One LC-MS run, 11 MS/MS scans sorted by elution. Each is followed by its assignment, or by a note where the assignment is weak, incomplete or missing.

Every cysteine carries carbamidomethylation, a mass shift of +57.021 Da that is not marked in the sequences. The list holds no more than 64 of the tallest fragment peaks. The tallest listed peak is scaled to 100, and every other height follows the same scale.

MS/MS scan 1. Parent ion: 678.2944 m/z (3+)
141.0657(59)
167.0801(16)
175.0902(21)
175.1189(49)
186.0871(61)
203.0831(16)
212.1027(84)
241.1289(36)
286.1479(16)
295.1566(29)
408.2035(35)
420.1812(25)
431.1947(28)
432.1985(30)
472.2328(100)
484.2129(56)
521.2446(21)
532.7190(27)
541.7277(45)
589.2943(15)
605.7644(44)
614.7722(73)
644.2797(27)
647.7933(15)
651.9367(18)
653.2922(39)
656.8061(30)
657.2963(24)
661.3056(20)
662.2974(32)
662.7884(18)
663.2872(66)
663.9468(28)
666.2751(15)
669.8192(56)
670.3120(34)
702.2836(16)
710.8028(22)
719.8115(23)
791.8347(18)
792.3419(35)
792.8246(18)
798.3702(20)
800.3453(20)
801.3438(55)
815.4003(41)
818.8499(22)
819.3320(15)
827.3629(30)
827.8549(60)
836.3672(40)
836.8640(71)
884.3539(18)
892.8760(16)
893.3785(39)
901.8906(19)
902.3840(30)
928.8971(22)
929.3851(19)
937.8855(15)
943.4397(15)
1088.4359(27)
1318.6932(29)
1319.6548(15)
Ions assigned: 141.07 = b2-H2O, 175.09 = int(AM-CO), 175.12 = y1, 203.08 = int(AM), 212.10 = b3-H2O, 286.15 = y2-H2O, 295.16 = y4^2, 408.20 = y6^2, 472.23 = y8^2, 532.72 = y9-H2O^2, 541.73 = y9^2, 653.29 = y11-H2O^2, 662.30 = y11^2, 710.80 = y12-H2O^2, 719.81 = y12^2, 792.34 = y13-H2O^2, 792.82 = y13-NH3^2, 798.37 = y6-NH3, 801.34 = y13^2, 815.40 = y6, 827.85 = y14-H2O^2, 836.86 = y14^2, 893.38 = y15-H2O^2, 902.38 = y15^2, 928.90 = y16-H2O^2, 929.39 = y16-NH3^2
Sequence: GTAMAYDQIDGAPEERER with an aluminium ion in place of three protons (+23.958 Da); the site is not settled - fairly high, 90%
Organism: Bacillus atrophaeus

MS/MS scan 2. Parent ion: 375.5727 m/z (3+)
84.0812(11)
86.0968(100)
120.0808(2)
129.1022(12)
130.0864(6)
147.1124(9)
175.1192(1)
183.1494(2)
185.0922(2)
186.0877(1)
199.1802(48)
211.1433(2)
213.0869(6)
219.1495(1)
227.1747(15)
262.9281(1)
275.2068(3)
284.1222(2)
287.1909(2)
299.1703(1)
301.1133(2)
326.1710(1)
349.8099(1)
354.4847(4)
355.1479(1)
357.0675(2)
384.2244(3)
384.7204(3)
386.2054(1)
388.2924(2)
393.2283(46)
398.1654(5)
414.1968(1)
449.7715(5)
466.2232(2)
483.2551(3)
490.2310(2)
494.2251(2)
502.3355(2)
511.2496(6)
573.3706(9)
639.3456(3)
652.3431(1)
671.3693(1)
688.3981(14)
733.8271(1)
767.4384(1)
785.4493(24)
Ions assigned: 84.08 = imm. K-NH3, 86.10 = imm. L/I, 129.10 = y1-H2O, 130.09 = y1-NH3, 147.11 = y1, 183.15 = int(LP-CO), 185.09 = int(PD-CO), 186.09 = int(AN), 199.18 = a2, 211.14 = int(LP), 213.09 = int(PD), 227.17 = b2, 275.21 = y2, 284.12 = int(PDA), 287.19 = y5^2, 299.17 = int(ANL), 301.11 = int(DAN), 326.17 = int(LPD), 384.22 = y7-H2O^2, 388.29 = y3, 393.23 = y7^2, 398.17 = int(PDAN), 414.20 = int(DANL), 449.77 = y8^2, 502.34 = y4, 511.25 = int(PDANL), 573.37 = y5, 639.35 = int(PDANLK), 671.37 = y6-NH3, 688.40 = y6, 767.44 = y7-H2O, 785.45 = y7
Sequence: IILPDANLKK - high, 99%
Molecular formula: C52H93N13O14
Theoretical neutral mass: 1123.6965 Da
Explained intensity: 92%
Organism: Bacillus atrophaeus
Cleavage: one end was not made by the enzyme

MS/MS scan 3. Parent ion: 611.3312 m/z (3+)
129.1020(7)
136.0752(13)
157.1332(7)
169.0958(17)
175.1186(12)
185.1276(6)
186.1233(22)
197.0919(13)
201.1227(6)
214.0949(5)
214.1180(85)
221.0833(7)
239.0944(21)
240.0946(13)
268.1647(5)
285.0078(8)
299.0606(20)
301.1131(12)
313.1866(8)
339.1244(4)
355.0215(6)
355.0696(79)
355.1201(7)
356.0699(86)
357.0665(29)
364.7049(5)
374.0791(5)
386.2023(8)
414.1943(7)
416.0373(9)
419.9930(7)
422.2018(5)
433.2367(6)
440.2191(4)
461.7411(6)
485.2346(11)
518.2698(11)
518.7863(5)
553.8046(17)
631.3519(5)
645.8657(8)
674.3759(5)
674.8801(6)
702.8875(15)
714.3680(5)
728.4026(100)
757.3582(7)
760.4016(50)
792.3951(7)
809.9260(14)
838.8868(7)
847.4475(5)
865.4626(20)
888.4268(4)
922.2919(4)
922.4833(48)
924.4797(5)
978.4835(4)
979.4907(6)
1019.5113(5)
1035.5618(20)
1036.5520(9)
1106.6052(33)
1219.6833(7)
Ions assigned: 157.13 = int(AI-CO), 175.12 = y1, 185.13 = int(AI), 186.12 = a2, 197.09 = b2-NH3, 214.12 = b2, 268.16 = int(PIG), 301.11 = int(N(+0.98)GGA), 313.19 = b3, 364.70 = y8^2, 433.24 = y9^2, 461.74 = y10^2, 485.23 = b5, 518.27 = y6, 553.80 = y12^2, 631.35 = y7, 645.87 = y14^2, 674.38 = y15^2, 674.88 = y15^2 M+1, 702.89 = y16^2, 728.40 = y8, 760.40 = y17^2, 847.45 = y9-H2O, 865.46 = y9, 922.48 = y10, 1035.56 = y11, 1106.61 = y12, 1219.68 = y13
Sequence: VNVN(+0.98)GGAIALGHPIGASGAR - high, 99%
Molecular formula: C78H130N26O25
Theoretical neutral mass: 1830.9700 Da
Explained intensity: 55%
Organism: Bacillus atrophaeus

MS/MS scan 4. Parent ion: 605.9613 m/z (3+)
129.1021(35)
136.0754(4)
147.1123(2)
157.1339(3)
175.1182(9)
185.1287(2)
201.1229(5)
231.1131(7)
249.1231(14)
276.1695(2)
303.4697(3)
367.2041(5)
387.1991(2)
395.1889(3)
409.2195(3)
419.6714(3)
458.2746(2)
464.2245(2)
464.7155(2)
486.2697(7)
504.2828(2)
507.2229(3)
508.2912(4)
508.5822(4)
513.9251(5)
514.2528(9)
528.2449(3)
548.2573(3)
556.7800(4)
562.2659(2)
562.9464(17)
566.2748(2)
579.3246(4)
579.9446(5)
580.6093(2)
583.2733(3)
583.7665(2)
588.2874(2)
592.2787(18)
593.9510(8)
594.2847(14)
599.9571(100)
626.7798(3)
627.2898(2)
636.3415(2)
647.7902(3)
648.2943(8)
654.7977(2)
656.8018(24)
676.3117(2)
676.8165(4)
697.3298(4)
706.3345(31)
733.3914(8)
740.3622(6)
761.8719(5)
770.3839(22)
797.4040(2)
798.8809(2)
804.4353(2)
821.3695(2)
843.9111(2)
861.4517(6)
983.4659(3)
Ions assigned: 136.08 = imm. Y, 175.12 = y1, 249.12 = a2, 276.17 = int(FK), 367.20 = y6^2, 387.20 = b3-H2O, 409.22 = y3, 419.67 = b7-H2O^2, 486.27 = b4-H2O, 504.28 = b4, 508.29 = y4, 513.93 = y14^3, 562.95 = y15^3, 599.96 = parent-H2O^3, 636.34 = y5, 647.79 = y12-H2O^2, 648.29 = y12-NH3^2, 654.80 = b12^2, 656.80 = y12^2, 697.33 = y13-H2O^2, 706.33 = y13^2, 733.39 = y6, 761.87 = y14-NH3^2, 770.38 = y14^2, 804.44 = y7, 821.37 = b15^2, 843.91 = y15^2, 861.45 = y8
Sequence: EFKVEANVGAPQVAYR plus a calcium ion in place of two protons (+37.947 Da), site not determined - fairly high, 90%
Organism: Bacillus atrophaeus

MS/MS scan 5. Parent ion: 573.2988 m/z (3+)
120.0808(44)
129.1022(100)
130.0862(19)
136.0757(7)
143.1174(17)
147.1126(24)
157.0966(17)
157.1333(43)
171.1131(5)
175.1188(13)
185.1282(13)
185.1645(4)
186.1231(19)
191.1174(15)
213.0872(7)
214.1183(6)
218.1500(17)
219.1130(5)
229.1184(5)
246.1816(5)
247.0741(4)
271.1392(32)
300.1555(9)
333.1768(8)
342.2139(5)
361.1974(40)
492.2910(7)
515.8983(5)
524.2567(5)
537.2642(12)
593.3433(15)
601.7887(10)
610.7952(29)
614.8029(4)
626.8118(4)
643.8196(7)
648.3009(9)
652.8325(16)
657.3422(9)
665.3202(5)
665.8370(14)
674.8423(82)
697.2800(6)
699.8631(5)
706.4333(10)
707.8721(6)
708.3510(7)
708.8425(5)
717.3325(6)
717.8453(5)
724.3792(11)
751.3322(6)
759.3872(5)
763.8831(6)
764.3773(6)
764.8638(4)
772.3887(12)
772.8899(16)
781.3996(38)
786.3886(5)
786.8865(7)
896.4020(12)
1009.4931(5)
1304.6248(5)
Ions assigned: 129.10 = a2, 130.09 = y1-NH3, 143.12 = int(GI-CO), 147.11 = y1, 157.10 = b2, 171.11 = int(GI), 186.12 = int(VN-CO), 214.12 = int(VN), 271.14 = b3, 665.84 = y13-H2O^2, 674.84 = y13^2, 724.38 = y14^2, 772.39 = y15-H2O^2, 772.89 = y15-NH3^2, 781.40 = y15^2
Sequence: GVNVPGVSVNLPGITEK with a calcium ion in place of two protons (+37.947 Da); the site is not settled - low, 40%

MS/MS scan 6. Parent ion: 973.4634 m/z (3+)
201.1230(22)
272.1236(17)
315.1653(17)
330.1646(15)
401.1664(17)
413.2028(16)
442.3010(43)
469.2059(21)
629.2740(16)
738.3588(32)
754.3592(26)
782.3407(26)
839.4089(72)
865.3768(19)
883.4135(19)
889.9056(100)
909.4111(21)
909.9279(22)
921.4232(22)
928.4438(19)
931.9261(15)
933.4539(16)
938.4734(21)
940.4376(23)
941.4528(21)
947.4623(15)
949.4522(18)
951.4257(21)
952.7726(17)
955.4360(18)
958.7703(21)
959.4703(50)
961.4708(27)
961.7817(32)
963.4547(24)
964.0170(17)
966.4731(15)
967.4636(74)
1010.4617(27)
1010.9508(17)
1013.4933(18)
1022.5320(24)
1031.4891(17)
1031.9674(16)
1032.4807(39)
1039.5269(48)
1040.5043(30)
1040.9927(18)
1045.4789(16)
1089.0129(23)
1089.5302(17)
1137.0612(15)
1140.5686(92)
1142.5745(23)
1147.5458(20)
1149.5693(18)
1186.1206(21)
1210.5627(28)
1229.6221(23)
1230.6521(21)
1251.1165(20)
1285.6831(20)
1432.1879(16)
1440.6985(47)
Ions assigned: 201.12 = int(TV), 272.12 = b3, 401.17 = b4, 629.27 = b6, 738.36 = y6, 839.41 = y7, 889.91 = b16^2, 931.93 = b17-NH3^2, 938.47 = y8, 940.44 = b17^2, 967.46 = parent-H2O^3, 1031.49 = b19-H2O^2, 1031.97 = b19-NH3^2, 1032.48 = y18^2, 1039.53 = y9, 1040.50 = b19^2, 1089.01 = y19^2, 1140.57 = y10, 1251.12 = y22-NH3^2
Sequence: VGDEVEIIGLQEENSKTTVTGVEMFR and a calcium ion in place of two protons (+37.947 Da), position not fixed by the fragments - low, 40%

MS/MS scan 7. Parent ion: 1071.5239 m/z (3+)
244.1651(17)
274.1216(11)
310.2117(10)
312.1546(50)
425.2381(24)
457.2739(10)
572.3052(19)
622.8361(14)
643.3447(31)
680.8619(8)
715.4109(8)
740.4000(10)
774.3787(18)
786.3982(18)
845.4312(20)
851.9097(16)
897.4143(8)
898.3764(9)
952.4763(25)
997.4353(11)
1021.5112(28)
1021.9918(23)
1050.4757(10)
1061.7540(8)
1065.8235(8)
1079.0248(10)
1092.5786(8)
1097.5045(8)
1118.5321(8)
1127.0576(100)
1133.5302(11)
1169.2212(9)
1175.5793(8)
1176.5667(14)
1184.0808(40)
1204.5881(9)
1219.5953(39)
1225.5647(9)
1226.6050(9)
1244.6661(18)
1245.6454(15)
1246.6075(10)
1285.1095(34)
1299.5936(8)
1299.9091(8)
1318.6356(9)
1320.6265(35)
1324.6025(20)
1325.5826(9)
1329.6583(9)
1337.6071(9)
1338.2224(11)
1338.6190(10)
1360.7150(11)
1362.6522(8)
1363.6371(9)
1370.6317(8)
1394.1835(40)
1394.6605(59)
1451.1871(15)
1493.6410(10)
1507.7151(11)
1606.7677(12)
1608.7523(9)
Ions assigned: 274.12 = int(AMA), 310.21 = int(PVI), 312.15 = b3, 425.24 = b4, 572.31 = b5, 622.84 = y13^2, 643.34 = b6, 774.38 = b7, 786.40 = y16^2, 845.43 = b8, 851.91 = y17^2, 1021.51 = y20^2, 1118.53 = y22-NH3^2, 1127.06 = y22^2, 1175.58 = y23-NH3^2, 1184.08 = y23^2, 1219.60 = y24^2, 1244.67 = y13, 1285.11 = y25^2, 1320.63 = y26^2, 1394.18 = y27^2
Sequence: DPVIFAMANPNPEIMPDDAREAGASVIGTGR as its M+1 isotope - fairly high, 90%
Molecular formula: C137H219N39O46S2
Theoretical neutral mass: 3210.5438 Da
Explained intensity: 53%
Organism: Bacillus atrophaeus

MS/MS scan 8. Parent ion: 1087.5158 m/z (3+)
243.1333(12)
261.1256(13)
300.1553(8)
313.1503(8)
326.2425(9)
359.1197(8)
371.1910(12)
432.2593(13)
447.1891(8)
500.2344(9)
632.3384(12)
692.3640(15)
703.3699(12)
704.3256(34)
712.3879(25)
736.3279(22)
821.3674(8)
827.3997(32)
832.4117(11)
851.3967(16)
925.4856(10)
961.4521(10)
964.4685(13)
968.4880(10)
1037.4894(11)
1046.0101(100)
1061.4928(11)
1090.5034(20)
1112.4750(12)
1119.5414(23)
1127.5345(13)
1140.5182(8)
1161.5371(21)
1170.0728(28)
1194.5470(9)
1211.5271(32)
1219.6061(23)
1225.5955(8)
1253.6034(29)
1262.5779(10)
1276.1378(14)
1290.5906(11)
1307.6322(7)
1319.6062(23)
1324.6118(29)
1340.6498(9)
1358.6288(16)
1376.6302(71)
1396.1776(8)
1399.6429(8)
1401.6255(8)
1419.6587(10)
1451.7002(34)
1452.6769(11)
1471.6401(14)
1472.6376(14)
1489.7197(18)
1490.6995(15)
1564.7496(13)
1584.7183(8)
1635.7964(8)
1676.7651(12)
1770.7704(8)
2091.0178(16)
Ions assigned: 300.16 = int(IGE), 359.12 = int(NED), 432.26 = y3, 447.19 = int(M(+15.99)IGE), 632.34 = y5, 703.37 = y6, 736.33 = b13^2, 821.37 = b15^2, 832.41 = y7, 961.45 = y8, 1090.50 = y9, 1112.48 = b10, 1161.54 = y10, 1170.07 = y22-NH3^2, 1211.53 = b11, 1262.58 = y11, 1319.61 = y12, 1324.61 = b12, 1358.63 = y13-H2O, 1376.63 = y13, 1399.64 = y26^2, 1471.64 = b13, 1472.64 = b13 M+1, 1489.72 = y14, 1584.72 = b14, 1770.77 = b16
Sequence: AFNEDPETHAVIM(+15.99)IGEIGGTAEEEAAEWVK as its M+1 isotope - fairly high, 90%
Molecular formula: C142H215N35O51S
Theoretical neutral mass: 3258.5027 Da
Explained intensity: 42%
Organism: Bacillus atrophaeus

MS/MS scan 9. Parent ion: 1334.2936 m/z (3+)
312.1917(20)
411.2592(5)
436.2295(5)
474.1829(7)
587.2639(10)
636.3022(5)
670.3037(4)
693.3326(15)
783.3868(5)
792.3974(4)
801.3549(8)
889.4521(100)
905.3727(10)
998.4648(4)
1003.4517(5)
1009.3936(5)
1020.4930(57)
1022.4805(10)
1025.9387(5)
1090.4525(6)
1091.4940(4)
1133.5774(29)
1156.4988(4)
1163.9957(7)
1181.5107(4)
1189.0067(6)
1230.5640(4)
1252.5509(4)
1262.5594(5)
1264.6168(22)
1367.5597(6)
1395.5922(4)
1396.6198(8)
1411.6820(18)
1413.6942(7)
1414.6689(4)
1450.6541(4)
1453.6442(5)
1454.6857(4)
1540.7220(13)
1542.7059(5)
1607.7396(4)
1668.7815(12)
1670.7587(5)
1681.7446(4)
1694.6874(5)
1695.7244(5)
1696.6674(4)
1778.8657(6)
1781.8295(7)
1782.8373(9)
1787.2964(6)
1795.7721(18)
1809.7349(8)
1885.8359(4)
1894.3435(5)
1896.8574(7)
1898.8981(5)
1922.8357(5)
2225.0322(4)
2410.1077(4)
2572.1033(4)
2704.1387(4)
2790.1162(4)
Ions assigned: 312.19 = b3, 411.26 = b4, 436.23 = y3, 474.18 = int(PMMN), 587.26 = int(PMMNI), 636.30 = y5, 670.30 = int(PVPMMN), 693.33 = y6, 792.40 = y7, 889.45 = y8, 1003.45 = b19^2, 1020.49 = y9, 1133.58 = y10, 1230.56 = y33^3, 1264.62 = y11, 1411.68 = y12, 1454.69 = b14, 1540.72 = y13, 1607.74 = y29-NH3^2, 1668.78 = y14, 1681.74 = y30^2, 1787.30 = y32-NH3^2, 2410.11 = y21
Sequence: TLPVPMMNIVN(+0.98)GGEHADNNVDIQEFMIMPVGAENFR - low, 55%; TLPVPMMN(+0.98)IVNGGEHADNNVDIQEFMIMPVGAENFR - very low, 15%

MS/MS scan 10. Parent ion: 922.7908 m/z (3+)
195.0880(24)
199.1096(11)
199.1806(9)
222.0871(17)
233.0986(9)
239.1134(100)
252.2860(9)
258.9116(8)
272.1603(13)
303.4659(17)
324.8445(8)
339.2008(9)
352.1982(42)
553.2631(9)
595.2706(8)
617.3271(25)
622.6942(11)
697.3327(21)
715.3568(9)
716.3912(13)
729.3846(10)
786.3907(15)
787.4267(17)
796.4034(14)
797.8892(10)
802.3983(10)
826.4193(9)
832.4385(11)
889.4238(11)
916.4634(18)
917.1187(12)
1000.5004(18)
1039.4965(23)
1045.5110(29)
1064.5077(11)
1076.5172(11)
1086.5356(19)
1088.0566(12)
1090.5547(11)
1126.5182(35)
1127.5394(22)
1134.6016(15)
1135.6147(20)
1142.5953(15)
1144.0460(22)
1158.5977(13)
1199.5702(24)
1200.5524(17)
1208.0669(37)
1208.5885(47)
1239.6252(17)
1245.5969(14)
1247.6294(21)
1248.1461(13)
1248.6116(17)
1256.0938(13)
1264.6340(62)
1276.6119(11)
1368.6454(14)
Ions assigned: 199.11 = int(TP), 239.11 = b2, 272.16 = int(TLG), 352.20 = b3, 697.33 = y5, 796.40 = y6, 917.12 = parent-NH3^3, 1000.50 = y17^2, 1039.50 = y8, 1086.54 = y19^2, 1126.52 = y9, 1144.05 = y20^2, 1199.57 = y21-NH3^2, 1208.07 = y21^2, 1239.63 = y10, 1256.09 = y22-NH3^2, 1264.63 = y22^2
Sequence: THLQDATPLTLGQEISGWVYMLDR with a sodium ion in place of a proton (+21.982 Da); the site is not settled - low, 40%

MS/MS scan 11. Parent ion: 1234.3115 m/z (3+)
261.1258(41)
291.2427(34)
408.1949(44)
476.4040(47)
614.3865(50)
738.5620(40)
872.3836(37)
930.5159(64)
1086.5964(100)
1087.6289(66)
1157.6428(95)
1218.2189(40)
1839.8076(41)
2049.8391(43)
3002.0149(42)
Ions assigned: 261.13 = b2, 408.19 = b3, 614.39 = y6, 930.52 = y9, 1086.60 = y11, 1157.64 = y12
Sequence: M(+15.99)LFFIDTANIDEIKEAYELGVLAGVTTNPSLVAK as its M+2 isotope - very low, 35%; M(+15.99)LFFIDTAN(+0.98)IDEIKEAYELGVLAGVTTNPSLVAK as its M+1 isotope - very low, 25%

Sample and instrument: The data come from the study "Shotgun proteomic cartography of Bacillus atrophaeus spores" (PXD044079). The analysed material came from Bacillus atrophaeus ATCC 9372. Sample details: strain: ATCC 9372; material: spores; extract: SDS-PAGE single band, trypsin digest. The proteins were cleaved with trypsin. Spectra were acquired on Q Exactive HF.